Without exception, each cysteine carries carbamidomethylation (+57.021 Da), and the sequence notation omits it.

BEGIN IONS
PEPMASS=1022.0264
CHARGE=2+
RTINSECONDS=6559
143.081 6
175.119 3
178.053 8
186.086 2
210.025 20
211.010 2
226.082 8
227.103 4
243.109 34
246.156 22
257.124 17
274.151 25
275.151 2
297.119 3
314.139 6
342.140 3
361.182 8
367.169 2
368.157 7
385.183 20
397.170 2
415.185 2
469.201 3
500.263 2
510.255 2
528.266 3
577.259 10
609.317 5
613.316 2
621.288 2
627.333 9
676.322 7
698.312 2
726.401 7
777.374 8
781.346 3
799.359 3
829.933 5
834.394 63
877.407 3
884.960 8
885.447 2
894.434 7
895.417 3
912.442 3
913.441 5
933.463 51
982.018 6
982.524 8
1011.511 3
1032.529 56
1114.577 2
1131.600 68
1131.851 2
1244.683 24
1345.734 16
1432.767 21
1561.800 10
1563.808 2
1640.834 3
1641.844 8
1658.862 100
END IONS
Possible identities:
1) AANQPESTIVVVGTVTDDAR, 99%
Formula: C85H143N25O33; Monoisotopic mass: 2042.0280 Da; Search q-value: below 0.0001; Protein: Large ribosomal subunit protein eL18 (RpL18, Q9VS34); Location: 72-91; Species: Drosophila melanogaster; Measured neutral mass: 2042.038 Da
Fragment matches: 143.081 -> b2, 175.119 -> y1, 186.086 -> internal AN, 227.103 -> internal PE, 243.109 -> internal NQ, 246.156 -> y2, 257.124 -> b3, 361.182 -> y3, 367.169 -> b4-H2O, 368.157 -> b4-NH3, 385.183 -> b4, 415.185 -> internal PEST, 469.201 -> internal NQPE, 528.266 -> internal PESTI, 577.259 -> y5, 627.333 -> internal PESTIV, 676.322 -> y6, 698.312 -> b7, 777.374 -> y7, 781.346 -> b8-H2O, 799.359 -> b8, 829.933 -> y16 2+, 834.394 -> y8, 884.960 -> y17-H2O 2+, 885.447 -> y17-NH3 2+, 894.434 -> b9-H2O, 895.417 -> b9-NH3, 912.442 -> b9, 933.463 -> y9, 1011.511 -> b10, 1032.529 -> y10, 1114.577 -> y11-NH3, 1131.600 -> y11, 1244.683 -> y12, 1345.734 -> y13, 1432.767 -> y14, 1561.800 -> y15, 1640.834 -> y16-H2O, 1641.844 -> y16-NH3, 1658.862 -> y16

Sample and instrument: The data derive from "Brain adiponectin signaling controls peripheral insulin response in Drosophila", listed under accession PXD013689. The biological material was derived from Drosophila melanogaster. Peptides were generated by digestion with trypsin. Source instrument: Q Exactive.